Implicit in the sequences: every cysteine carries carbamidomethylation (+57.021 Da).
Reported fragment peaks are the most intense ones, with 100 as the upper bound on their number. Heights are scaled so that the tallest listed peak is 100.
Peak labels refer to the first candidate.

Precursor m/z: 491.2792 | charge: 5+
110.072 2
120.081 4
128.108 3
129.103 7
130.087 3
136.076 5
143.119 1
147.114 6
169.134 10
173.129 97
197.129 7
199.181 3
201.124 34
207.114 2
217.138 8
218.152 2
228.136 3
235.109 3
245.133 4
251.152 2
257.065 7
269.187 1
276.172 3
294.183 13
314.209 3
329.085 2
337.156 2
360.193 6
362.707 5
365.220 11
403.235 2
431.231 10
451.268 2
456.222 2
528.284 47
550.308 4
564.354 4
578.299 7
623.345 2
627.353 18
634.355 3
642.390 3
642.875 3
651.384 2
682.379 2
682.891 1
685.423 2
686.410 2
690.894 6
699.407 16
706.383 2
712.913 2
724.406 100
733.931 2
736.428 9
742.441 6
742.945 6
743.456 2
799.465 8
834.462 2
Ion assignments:
- immonium H, 110.072
- immonium F, 120.081
- y1-H2O+, 129.103
- y1-NH3+, 130.087
- immonium Y, 136.076
- y1+, 147.114
- int(PV-CO), 169.134
- a2+, 173.129
- int(PV), 197.129
- b2+, 201.124
- int(YA-CO), 207.114
- int(LN), 228.136
- int(YA), 235.109
- int(LH), 251.152
- y2-H2O+, 276.172
- y2+, 294.183
- b3+, 314.209
- int(PVY), 360.193
- y6++, 362.707
- y3+, 365.220
- int(PVYA), 431.231
- int(ISLH), 451.268
- int(NINN), 456.222
- y4+, 528.284
- int(PVYAF), 578.299
- y5+, 627.353
- b6+, 651.384
- b12++, 685.423
- y6+, 724.406
- b13-NH3++, 733.931
- b13++, 742.441
- b13++ isotope, 742.945
- b14++, 799.465
Putative IDs:
* SLISLHLKHLNINNMPVYAFK: confident
PTMs: none; Formula: C114H182N30O28S; Calculated mass: 2451.3461 Da; Bond coverage: 12 of 20; Organism: Homo sapiens; Observed mass: 2451.360 Da

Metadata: This one is from Homo sapiens. The proteins were cleaved with trypsin. The fragments were produced by HCD.